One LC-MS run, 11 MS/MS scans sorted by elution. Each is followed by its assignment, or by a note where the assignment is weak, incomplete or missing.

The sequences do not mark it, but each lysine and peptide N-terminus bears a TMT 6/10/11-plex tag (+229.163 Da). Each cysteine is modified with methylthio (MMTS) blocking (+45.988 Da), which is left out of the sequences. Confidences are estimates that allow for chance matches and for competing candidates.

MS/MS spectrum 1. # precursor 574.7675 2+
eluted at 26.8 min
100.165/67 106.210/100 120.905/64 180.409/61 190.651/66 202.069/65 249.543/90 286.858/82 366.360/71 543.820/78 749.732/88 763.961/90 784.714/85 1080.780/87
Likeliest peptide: no peptide assigned

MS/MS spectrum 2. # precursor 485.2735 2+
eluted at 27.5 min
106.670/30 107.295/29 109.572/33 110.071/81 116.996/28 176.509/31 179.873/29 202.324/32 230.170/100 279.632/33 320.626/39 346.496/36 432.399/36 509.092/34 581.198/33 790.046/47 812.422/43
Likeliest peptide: none found

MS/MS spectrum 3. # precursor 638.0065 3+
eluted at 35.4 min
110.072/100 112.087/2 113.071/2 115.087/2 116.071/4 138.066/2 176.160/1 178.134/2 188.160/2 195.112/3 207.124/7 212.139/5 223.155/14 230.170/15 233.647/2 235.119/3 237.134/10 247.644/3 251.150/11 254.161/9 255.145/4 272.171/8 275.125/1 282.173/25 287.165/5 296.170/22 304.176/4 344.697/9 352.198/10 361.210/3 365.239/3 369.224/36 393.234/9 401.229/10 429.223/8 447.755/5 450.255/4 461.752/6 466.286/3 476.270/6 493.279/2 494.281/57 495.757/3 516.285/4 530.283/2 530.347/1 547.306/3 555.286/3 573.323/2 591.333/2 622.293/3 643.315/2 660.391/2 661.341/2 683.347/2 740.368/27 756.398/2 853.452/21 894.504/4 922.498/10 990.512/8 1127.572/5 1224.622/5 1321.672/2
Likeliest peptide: YTPPPHHLGQGEPRP [firm, 99%]
Fragment assignments:
- 110.072: immonium H
- 112.087: immonium R-NH3
- 116.071: y(1)
- 195.112: internal-PP
- 207.124: internal-PH-CO
- 223.155: internal-HL-CO
- 230.170: cleaved tag
- 235.119: internal-PH
- 251.150: internal-HL
- 254.161: y(2)-H2O
- 255.145: y(2)-NH3
- 272.171: y(2)
- 275.125: internal-HH
- 352.198: y(3)-NH3
- 365.239: a(1)
- 369.224: y(3)
- 393.234: b(1)
- 429.223: internal-PPPH
- 461.752: b(6)++
- 466.286: a(2)
- 476.270: b(2)-H2O
- 494.281: b(2)
- 495.757: y(9)++
- 530.283: b(7)++
- 555.286: y(5)
- 573.323: b(3)-H2O
- 591.333: b(3)
- 661.341: y(12)++
- 683.347: y(6)
- 740.368: y(7)
- 853.452: y(8)
- 894.504: a(6)
- 922.498: b(6)
- 990.512: y(9)
- 1127.572: y(10)
- 1224.622: y(11)
- 1321.672: y(12)

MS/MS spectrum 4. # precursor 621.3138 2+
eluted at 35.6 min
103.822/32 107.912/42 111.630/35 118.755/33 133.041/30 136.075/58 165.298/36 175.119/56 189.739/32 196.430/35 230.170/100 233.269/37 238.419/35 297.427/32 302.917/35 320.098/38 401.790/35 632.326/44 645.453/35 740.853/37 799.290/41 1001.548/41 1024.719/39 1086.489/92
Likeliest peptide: unassigned

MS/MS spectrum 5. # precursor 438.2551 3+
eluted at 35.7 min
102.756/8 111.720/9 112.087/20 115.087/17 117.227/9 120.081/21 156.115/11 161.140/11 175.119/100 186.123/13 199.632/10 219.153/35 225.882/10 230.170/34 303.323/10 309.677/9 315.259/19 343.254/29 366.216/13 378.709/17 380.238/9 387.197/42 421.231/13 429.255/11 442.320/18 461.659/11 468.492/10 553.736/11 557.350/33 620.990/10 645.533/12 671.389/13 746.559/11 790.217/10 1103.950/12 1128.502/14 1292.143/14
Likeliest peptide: IVDNVRPDR [fair, 75%]
Fragment assignments:
- 112.087: immonium R-NH3
- 175.119: y(1)
- 230.170: cleaved tag
- 315.259: a(1)
- 343.254: b(1)
- 378.709: y(6)++
- 387.197: y(3)
- 442.320: b(2)
- 557.350: b(3)
- 671.389: b(4)

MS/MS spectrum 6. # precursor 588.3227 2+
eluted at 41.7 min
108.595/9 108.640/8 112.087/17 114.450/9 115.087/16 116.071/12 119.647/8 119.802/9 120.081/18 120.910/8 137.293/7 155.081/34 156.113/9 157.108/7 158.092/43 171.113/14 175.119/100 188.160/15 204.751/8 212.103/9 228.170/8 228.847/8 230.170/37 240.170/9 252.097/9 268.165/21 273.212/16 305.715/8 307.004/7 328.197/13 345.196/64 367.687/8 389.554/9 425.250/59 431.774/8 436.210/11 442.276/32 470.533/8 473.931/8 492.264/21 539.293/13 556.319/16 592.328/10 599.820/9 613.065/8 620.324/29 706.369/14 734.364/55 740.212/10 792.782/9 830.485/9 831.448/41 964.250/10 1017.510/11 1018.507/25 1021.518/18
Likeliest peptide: DFQNPGLR [fair, 75%]
Fragment assignments:
- 112.087: immonium R-NH3
- 120.081: immonium F
- 155.081: internal-PG
- 157.108: y(1)-H2O
- 158.092: y(1)-NH3
- 171.113: internal-GL
- 175.119: y(1)
- 212.103: internal-NP
- 230.170: cleaved tag
- 268.165: internal-PGL
- 328.197: y(3)-NH3
- 345.196: b(1)
- 425.250: y(4)-NH3
- 442.276: y(4)
- 492.264: b(2)
- 539.293: y(5)-NH3
- 556.319: y(5)
- 592.328: a(3)
- 620.324: b(3)
- 706.369: a(4)
- 734.364: b(4)
- 831.448: y(7)

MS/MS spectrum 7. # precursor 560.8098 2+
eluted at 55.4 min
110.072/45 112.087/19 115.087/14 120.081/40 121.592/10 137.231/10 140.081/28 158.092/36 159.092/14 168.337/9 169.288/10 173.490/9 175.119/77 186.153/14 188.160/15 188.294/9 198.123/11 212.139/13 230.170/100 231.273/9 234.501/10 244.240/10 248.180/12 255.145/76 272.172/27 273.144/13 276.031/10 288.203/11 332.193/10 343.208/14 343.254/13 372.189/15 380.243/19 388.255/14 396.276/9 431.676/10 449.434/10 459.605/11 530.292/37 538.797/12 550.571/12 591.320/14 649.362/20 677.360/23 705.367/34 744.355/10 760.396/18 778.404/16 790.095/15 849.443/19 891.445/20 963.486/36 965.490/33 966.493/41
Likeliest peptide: WNFTAPR [fair, 80%]
Fragment assignments:
- 112.087: immonium R-NH3
- 120.081: immonium F
- 158.092: y(1)-NH3
- 159.092: immonium W
- 175.119: y(1)
- 230.170: cleaved tag
- 255.145: y(2)-NH3
- 272.172: y(2)
- 343.208: y(3)
- 388.255: a(1)
- 530.292: b(2)
- 591.320: y(5)
- 649.362: a(3)
- 677.360: b(3)
- 705.367: y(6)
- 760.396: b(4)-H2O
- 778.404: b(4)
- 849.443: b(5)

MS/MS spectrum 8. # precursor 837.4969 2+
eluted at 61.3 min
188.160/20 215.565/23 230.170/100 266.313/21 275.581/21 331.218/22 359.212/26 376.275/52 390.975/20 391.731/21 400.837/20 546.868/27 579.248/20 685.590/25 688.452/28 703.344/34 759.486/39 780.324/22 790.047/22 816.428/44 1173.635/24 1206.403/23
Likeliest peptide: EQSELVAQALK [good, 95%]
Fragment assignments:
- 230.170: cleaved tag
- 331.218: a(1)
- 359.212: b(1)
- 376.275: y(1)
- 688.452: y(4)
- 703.344: b(4)
- 759.486: y(5)
- 816.428: b(5)

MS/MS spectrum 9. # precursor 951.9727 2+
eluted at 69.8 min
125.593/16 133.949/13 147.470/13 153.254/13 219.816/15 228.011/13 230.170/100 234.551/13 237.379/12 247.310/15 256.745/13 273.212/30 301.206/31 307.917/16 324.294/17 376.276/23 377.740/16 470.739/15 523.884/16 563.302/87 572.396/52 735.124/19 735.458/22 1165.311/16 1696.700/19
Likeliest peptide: AFDCPETEYPVK [fair, 80%]
Fragment assignments:
- 230.170: cleaved tag
- 273.212: a(1)
- 301.206: b(1)
- 376.276: y(1)
- 563.302: b(3)
- 572.396: y(3)
- 735.458: y(4)

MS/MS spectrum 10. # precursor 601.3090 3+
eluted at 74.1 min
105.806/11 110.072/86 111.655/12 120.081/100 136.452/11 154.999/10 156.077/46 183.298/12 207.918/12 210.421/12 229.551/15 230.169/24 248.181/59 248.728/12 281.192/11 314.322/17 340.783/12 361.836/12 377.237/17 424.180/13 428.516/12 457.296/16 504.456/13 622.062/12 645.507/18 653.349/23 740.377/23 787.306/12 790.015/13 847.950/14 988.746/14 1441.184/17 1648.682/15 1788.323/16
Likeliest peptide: unassigned

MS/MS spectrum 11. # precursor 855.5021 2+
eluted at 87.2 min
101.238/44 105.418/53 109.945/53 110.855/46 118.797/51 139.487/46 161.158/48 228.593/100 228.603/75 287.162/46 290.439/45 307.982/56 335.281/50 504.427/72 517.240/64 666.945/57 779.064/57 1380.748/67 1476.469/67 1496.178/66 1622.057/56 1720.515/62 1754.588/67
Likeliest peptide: none found

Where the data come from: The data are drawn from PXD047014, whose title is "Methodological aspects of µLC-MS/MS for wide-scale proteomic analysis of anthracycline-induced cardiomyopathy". Derived from Oryctolagus cuniculus. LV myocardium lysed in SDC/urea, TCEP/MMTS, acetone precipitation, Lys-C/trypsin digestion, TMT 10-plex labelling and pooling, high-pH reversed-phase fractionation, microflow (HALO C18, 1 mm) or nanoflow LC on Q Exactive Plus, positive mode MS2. Sample conditions: strain: New Zealand White; material: left ventricular myocardium; tmt channels: daunorubicin-treated and saline control, 3 animals each. Protease: trypsin. Note that fragmentation was by HCD.